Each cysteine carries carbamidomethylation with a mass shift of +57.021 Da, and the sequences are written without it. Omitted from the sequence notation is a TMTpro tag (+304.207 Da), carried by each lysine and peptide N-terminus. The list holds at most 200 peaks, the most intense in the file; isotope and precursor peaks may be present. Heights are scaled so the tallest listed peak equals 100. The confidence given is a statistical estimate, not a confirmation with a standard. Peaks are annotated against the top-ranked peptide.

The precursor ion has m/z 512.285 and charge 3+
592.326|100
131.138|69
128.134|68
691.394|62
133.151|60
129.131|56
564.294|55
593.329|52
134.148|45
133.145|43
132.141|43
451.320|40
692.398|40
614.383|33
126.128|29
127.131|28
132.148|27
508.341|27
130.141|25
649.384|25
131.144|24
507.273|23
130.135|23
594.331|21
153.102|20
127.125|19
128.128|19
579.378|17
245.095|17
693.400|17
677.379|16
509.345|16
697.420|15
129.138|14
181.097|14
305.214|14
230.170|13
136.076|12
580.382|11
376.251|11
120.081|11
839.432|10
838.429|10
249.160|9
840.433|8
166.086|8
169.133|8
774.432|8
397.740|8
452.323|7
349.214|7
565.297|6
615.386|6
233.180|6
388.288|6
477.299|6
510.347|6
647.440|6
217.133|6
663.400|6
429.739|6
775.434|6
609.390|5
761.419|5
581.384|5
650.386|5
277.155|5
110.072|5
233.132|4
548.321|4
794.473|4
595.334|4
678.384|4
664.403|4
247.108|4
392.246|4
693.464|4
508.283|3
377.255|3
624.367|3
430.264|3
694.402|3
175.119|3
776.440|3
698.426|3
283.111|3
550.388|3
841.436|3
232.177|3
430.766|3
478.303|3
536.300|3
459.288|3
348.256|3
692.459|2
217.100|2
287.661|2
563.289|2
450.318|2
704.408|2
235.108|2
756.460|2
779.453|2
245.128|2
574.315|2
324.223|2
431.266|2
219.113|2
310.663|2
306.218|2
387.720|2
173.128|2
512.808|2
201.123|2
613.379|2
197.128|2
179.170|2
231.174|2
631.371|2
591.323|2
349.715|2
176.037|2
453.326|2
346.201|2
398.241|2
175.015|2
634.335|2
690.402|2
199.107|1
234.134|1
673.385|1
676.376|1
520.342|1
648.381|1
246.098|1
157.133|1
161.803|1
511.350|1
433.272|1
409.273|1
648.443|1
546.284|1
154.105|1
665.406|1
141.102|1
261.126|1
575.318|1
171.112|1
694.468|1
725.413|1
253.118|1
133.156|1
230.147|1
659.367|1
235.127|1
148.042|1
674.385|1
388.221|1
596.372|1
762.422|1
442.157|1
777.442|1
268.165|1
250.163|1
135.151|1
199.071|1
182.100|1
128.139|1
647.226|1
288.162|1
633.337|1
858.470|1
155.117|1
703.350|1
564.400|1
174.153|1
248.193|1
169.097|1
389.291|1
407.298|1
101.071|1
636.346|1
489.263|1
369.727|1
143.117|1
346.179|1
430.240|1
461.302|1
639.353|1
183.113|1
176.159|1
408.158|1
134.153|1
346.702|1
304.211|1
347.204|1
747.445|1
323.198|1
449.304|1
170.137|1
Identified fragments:
| m/z | ion |
|---|---|
| 451.32 | y1 +K |
| 614.38 | y2 +Y |
| 761.42 | y3 +M[Oxidation] |
| 858.47 | y4 +P |
| 429.74 | y4^2 |
| 392.25 | b1 +S |
| 507.27 | b2 +D |
| 564.29 | b3 +G |
| 677.38 | b4 +I |
| 774.43 | b5 +P |
| 596.37 | y2-18 |
| 697.42 | y3-64 |
| 794.47 | y4-64 |
| 397.74 | y4-64^2 |
| 489.26 | b2-18 |
| 546.28 | b3-18 |
| 659.37 | b4-18 |
| 536.30 | a3 |
| 649.38 | a4 |
| 268.17 | int. GIP |
| 408.16 | int. PM[Oxidation]Y |
| 136.08 | Imm-Y |
| 305.21 | tag ion |
| 126.13 | reporter ion |
| 127.13 | reporter ion |
| 127.13 | reporter ion |
| 128.13 | reporter ion |
| 128.13 | reporter ion |
| 128.14 | reporter ion |
| 129.13 | reporter ion |
| 129.14 | reporter ion |
| 130.14 | reporter ion |
| 130.14 | reporter ion |
| 131.14 | reporter ion |
| 131.14 | reporter ion |
| 132.14 | reporter ion |
| 132.15 | reporter ion |
| 133.15 | reporter ion |
| 133.15 | reporter ion |
| 133.16 | reporter ion |
| 134.15 | reporter ion |
| 134.15 | reporter ion |
| 135.15 | reporter ion |
| 306.22 | tag ion 13C |
| 398.24 | y4-64^2 13C |
| 430.24 | y4^2 13C |
| 452.32 | y1 13C |
| 453.33 | y1 13C2 |
| 565.30 | b3 13C |
| 615.39 | y2 13C |
| 650.39 | a4 13C |
| 678.38 | b4 13C |
| 698.43 | y3-64 13C |
| 762.42 | y3 13C |
| 775.43 | b5 13C |
| 776.44 | b5 13C2 |
| 777.44 | b5 13C3 |
Top candidate: SDGIPM[Oxidation]YK
Estimated confidence: 99%
Runners-up: none close
Formula: C56[13C]14H113N11[15N]4O20S | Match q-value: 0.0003 | Protein match: Testin (TES, Q9UGI8) | Species: Homo sapiens | Residues the ladder does not order: none

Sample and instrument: Organism of origin: Homo sapiens. Sample conditions: strain: PC3; fraction: 12. Proteolytic enzyme: trypsin. MS instrument: Q Exactive | fragmentation: HCD.